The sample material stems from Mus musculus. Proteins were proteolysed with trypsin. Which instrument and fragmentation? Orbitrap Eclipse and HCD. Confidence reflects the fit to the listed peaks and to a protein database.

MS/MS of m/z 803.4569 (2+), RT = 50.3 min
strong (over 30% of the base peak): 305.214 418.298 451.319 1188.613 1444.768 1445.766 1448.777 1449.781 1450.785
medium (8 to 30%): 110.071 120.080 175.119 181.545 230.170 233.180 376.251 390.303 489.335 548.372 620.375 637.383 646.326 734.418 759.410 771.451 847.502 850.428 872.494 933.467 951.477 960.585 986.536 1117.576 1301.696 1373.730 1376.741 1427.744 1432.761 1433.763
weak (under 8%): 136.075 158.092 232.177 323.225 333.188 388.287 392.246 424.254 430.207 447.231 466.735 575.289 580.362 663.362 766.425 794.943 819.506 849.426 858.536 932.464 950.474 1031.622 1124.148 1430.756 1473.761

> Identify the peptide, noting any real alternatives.
(+304.21)-LAMNILAQNASR (secure)

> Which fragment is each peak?
mz,ion
158.09,y1-NH3
175.12,y1
305.21,cleaved tag
333.19,y3
390.30,a1
418.30,b1
430.21,y4-NH3
447.23,y4
489.34,b2
575.29,y5
620.38,b3
646.33,y6
734.42,b4
759.41,y7
794.94,p-NH3²⁺
819.51,a5
847.50,b5
872.49,y8
960.59,b6
986.54,y9
1031.62,b7
1117.58,y10
1188.61,y11
Probably co-isolated: (+304.21)-SVGDGETVEFDVVEGEK(+304.21), charge 3, m/z 802.08; its peaks: y1 451.32, y2 580.36, y3 637.38, b4 663.36, y4 766.43, b6 849.43, b7 950.47